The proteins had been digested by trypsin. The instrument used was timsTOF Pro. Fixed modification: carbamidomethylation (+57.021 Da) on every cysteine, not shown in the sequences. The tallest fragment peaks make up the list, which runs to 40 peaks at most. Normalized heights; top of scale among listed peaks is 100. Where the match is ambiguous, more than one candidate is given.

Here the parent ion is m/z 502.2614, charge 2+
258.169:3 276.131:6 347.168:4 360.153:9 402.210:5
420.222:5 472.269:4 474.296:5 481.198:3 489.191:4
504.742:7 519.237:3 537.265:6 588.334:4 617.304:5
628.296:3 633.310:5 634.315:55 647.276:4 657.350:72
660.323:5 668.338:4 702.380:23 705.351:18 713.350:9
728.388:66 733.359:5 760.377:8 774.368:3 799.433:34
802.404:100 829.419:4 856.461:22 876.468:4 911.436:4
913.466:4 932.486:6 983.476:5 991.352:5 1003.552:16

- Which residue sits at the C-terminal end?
  K, that is, lysine.

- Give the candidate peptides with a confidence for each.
    AGFAGQDLPK | secure, 99%

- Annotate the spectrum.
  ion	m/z
y4	472.269
y6	657.350
y7	728.388
y9	932.486
b3	276.131
b4	347.168
b7	647.276

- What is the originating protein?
  Uncharacterized protein (PDIGIT_LOCUS15669, A0A9W4UWG8), residues 110 to 119.

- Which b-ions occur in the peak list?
  b3, b4 and b7.

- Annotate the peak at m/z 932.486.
  The identity of the m/z 932.486 peak is y9: the last 9 residues (GFAGQDLPK), charge 1+.